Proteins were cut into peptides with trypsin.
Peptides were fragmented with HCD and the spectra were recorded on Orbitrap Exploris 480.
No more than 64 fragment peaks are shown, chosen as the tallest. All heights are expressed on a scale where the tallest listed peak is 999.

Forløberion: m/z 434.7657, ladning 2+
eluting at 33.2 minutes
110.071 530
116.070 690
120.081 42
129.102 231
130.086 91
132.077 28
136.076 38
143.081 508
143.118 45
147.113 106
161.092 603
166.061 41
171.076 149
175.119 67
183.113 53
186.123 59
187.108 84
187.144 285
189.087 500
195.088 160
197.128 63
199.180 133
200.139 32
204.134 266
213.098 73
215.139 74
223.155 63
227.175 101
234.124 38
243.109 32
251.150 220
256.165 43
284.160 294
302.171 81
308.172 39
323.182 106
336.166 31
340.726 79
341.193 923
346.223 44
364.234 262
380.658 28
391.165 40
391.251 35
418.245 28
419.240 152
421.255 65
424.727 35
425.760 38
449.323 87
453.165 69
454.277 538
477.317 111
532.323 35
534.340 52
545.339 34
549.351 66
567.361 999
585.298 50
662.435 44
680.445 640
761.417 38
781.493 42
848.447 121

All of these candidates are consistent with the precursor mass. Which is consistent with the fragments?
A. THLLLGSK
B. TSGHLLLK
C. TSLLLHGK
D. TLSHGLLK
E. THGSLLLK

Candidate C: TSLLLHGK.

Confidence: 0.85
Next best: STLLLHGK | 0.15
Fragment matches, taking the likeliest candidate: 110.071 is imm(H), 129.102 is y1-H2O, 130.086 is y1-NH3, 147.113 is y1, 161.092 is a2, 171.076 is b2-H2O, 186.123 is y2-H2O, 187.108 is y2-NH3, 189.087 is b2, 195.088 is int(HG), 199.180 is int(LL-CO), 204.134 is y2, 223.155 is int(LH-CO), 227.175 is int(LL), 251.150 is int(LH), 284.160 is b3-H2O, 302.171 is b3, 308.172 is int(LHG), 323.182 is y3-H2O, 340.726 is y6 2+, 341.193 is y3, 364.234 is int(LLH), 421.255 is int(LLHG), 425.760 is parent-H2O 2+, 454.277 is y4, 477.317 is int(LLLH), 567.361 is y5, 680.445 is y6